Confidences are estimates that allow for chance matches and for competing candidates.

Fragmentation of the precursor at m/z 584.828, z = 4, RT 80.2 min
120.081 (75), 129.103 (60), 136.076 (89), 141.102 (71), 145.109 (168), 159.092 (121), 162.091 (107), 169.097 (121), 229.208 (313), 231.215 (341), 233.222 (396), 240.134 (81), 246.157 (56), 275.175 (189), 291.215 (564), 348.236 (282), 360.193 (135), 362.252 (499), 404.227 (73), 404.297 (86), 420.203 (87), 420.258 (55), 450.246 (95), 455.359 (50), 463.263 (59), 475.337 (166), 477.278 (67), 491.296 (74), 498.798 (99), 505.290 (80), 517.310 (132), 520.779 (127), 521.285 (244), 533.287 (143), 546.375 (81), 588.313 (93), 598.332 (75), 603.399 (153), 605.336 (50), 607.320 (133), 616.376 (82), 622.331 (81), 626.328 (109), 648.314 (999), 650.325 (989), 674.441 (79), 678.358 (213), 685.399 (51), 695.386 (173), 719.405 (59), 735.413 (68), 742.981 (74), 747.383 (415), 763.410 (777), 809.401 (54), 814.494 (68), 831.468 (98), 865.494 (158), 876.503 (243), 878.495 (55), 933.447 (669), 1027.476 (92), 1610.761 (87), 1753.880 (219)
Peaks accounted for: 291.215 -> y1 | 362.252 -> y2 | 475.337 -> y3 | 546.375 -> y4 | 603.399 -> y5 | 674.441 -> y6 | 878.495 -> y8 | 246.157 -> b1 | 450.246 -> b3 | 521.285 -> b4 | 650.325 -> b5 | 763.410 -> b6 | 876.503 -> b7 | 814.494 -> y8-64 | 622.331 -> a5 | 735.413 -> a6 | 240.134 -> int. PAA | 120.081 -> immonium F | 145.109 -> tag ion
Likeliest peptide: [+144.1021]-TFGAELILTPAAEGM[+15.9949]AGAIAK[+144.1021]
P(correct): 99%
Modified residues: an iTRAQ 4-plex tag on the N-terminus, oxidation on M15 and an iTRAQ 4-plex tag on K21
Calculated monoisotopic mass: 2335.2701 Da
Matched intensity: 38%
Cleavages seen: 13 of 20
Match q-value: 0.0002

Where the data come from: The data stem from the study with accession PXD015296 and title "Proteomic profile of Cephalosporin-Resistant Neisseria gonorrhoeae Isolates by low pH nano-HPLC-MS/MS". The sample was sourced from Neisseria gonorrhoeae. Recorded for this sample: material: cells; medium: GC agar; time: 20 h growth; extract: whole-cell lysate, tryptic peptides; itraq channels: reference strain ATCC 49226 (114) and three cephalosporin-resistant clinical isolates (115, 116, 117). Protease for the digest: trypsin. Spectra from Q Exactive.